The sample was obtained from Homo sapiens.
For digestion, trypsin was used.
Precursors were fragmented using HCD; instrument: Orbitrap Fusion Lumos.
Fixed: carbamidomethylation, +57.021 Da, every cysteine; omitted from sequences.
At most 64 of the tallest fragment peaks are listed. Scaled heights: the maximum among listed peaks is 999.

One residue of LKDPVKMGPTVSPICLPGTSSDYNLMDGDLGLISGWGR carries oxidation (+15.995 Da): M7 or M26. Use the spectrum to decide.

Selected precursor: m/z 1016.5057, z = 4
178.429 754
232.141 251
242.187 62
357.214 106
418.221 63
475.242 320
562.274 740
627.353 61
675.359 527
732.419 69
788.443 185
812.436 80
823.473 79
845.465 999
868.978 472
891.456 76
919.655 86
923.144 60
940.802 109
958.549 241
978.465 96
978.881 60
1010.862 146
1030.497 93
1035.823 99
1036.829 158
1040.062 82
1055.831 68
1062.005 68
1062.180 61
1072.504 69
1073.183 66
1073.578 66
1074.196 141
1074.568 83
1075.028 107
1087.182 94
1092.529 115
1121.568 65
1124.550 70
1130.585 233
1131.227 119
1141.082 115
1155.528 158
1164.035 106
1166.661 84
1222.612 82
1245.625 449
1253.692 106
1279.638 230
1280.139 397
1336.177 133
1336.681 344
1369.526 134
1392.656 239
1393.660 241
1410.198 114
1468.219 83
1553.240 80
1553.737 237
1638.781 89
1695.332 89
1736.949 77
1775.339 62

The ion evidence from b16^2 at 868.978, b24^2 at 1279.638 and y13 at 1392.656 matches a modified M26 and not a modification on M7. Localized to M26: LKDPVKMGPTVSPICLPGTSSDYNLM[+15.9949]DGDLGLISGWGR.

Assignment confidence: very strong, 99%
Interpreted peaks: 845.465 is y8; 562.274 is y5; 675.359 is y6; 868.978 is b16^2; 1245.625 is y12; 1280.139 is b24^2 isotope; 1336.681 is b25^2 isotope; 475.242 is y4; 232.141 is y2; 958.549 is y9; 1393.660 is y13 isotope; 1392.656 is y13; 1553.737 is b29^2 isotope; 1279.638 is b24^2; 788.443 is y7; 1155.528 is y22-NH3^2; 1336.177 is b25^2; 1141.082 is b22^2; 1092.529 is b31^3; 1253.692 is b12; 1164.035 is y22^2; 357.214 is b3; 1035.823 is b29^3; 1166.661 is b11; 1074.568 is b21-H2O^2; 1222.612 is b23^2; 1040.062 is b20^2; 1553.240 is b29^2; 812.436 is b15^2; 1736.949 is b16; 732.419 is b14^2; 1073.578 is y10; 418.221 is y3; 242.187 is b2; 627.353 is b12^2